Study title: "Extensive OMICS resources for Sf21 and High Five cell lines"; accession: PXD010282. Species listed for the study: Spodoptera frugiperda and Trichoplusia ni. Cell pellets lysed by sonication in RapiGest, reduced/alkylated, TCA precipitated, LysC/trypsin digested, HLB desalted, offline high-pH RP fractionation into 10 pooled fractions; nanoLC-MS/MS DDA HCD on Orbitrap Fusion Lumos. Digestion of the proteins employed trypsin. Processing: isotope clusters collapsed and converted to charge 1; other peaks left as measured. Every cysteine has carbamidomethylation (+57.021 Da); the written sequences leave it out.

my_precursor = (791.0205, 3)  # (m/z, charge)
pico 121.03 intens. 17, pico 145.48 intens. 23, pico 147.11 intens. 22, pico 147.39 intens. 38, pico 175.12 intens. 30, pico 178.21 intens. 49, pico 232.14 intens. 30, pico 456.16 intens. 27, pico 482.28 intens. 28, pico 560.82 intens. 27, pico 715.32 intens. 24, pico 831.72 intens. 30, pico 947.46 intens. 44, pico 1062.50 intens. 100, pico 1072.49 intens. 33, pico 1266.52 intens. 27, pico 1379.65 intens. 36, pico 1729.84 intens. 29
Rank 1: IDPSEETGYSMVDSNTYHIGR, good
Modifications: none; Chemical formula: C100H151N27O38S; Calculated monoisotopic mass: 2370.0434 Da; Explained intensity: 37%; Source protein: Hemocyte protein-glutamine gamma-glutamyltransferase-like (LOC113502570, A0A7E5WGY8); Position in protein: 414-434; Protein's organism: Trichoplusia ni; Precursor neutral mass: 2370.040 Da; Residues the ladder does not order: I1-Y9, S10-V12, D13-Y17, H18-I19
Ions assigned: y1 = 175.12, y2 = 232.14, y4 = 482.28, y9 = 1062.50, y12 = 1379.65